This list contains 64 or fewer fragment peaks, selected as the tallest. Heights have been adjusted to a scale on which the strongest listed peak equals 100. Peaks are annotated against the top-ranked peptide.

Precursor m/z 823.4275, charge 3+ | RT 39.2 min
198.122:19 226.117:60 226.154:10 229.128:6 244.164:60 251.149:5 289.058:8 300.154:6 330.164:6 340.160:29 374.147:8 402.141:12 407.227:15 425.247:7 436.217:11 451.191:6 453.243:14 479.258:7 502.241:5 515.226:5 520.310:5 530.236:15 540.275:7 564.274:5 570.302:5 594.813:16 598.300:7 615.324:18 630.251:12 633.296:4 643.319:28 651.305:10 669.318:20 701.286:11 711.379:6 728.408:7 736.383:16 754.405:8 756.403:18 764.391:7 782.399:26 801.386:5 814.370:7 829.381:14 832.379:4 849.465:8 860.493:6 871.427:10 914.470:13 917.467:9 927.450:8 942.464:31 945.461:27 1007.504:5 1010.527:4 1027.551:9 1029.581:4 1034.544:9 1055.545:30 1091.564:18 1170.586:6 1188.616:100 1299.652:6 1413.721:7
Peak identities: 244.16 is y2 | 407.23 is y3 | 520.31 is y4 | 736.38 is y6 | 849.47 is y7 | 1034.54 is y9 | 1091.56 is y10 | 1188.62 is y11 | 594.81 is y11^2 | 1413.72 is y13 | 530.24 is b4 | 643.32 is b5 | 756.40 is b6 | 871.43 is b7 | 436.22 is b7^2 | 942.46 is b8 | 1055.55 is b9 | 226.15 is y2-H2O | 1299.65 is y12-NH3 | 502.24 is a4 | 615.32 is a5 | 728.41 is a6 | 914.47 is a8 | 1027.55 is a9 | 198.12 is int. PQ-CO | 226.12 is int. PQ | 251.15 is int. HI | 289.06 is int. C[Trioxidation]H | 300.15 is int. LDA | 330.16 is int. LSE | 340.16 is int. QPGG | 402.14 is int. C[Trioxidation]HI | 453.24 is int. PGGQL | 479.26 is int. HILD | 515.23 is int. C[Trioxidation]HIL | 540.28 is int. PGGQLS
Best match: LKC[Trioxidation]HILDALPQPGGQLSELYPK
How sure: likely
Next best: -

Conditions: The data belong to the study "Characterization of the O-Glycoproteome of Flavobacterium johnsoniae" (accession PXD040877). The biological material was derived from Flavobacterium johnsoniae UW101. The proteins had been digested by trypsin. Spectrometer: Orbitrap Fusion Lumos.